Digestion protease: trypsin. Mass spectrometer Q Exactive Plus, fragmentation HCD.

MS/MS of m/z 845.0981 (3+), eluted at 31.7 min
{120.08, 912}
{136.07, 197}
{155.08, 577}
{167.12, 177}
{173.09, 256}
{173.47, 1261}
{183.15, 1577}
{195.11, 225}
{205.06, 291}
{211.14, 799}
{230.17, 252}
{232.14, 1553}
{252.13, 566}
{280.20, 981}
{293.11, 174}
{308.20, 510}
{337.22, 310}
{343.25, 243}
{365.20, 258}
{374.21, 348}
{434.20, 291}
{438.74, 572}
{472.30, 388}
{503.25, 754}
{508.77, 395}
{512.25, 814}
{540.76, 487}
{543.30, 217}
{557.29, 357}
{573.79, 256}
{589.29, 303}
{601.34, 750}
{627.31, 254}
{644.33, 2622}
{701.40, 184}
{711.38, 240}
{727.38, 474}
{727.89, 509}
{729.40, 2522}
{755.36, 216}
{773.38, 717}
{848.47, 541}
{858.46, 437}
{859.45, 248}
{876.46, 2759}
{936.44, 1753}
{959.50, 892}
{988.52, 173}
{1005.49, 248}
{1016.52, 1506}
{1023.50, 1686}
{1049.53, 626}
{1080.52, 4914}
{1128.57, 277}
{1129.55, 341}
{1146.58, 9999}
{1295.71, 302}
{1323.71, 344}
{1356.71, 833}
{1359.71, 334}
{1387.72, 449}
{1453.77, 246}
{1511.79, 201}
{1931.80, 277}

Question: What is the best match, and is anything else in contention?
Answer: (tmt)-IEEQFM(ox)GPPIPLYEPISDGR
Match confidence: secure

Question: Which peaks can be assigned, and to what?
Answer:
mz,ion
120.08,imm. F
136.07,imm. Y
155.08,internal GP
167.12,internal PP-CO
183.15,internal PI-CO
195.11,internal PP
205.06,internal M(ox)G
211.14,internal PI
230.17,tag ion
232.14,y2
252.13,internal GPP
293.11,internal YE
308.20,internal PPI
343.25,b1
374.21,internal PLY
434.20,y4
472.30,b2
503.25,internal PLYE
573.79,y10++
601.34,b3
627.31,y6-NH3
644.33,y6
701.40,a4
711.38,b4-H2O
727.38,y13++
727.89,y13++ M+1
729.40,b4
755.36,y7-H2O
773.38,y7
848.47,a5
858.46,b5-H2O
876.46,b5
936.44,y8
959.50,b6-CH4SO
1005.49,b6-H2O
1016.52,b7-CH4SO
1023.50,b6
1049.53,y9
1080.52,b7
1128.57,y10-H2O
1129.55,y10-NH3
1146.58,y10
1323.71,b10-CH4SO
1356.71,y12
1359.71,a10
1387.72,b10
1453.77,y13

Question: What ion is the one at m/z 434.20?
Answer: The annotation at m/z 434.20 is y4, which stands for the last 4 residues (SDGR), charge 1+.

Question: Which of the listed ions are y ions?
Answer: y2, y4, y6, y7, y8, y9, y10, y12 and y13.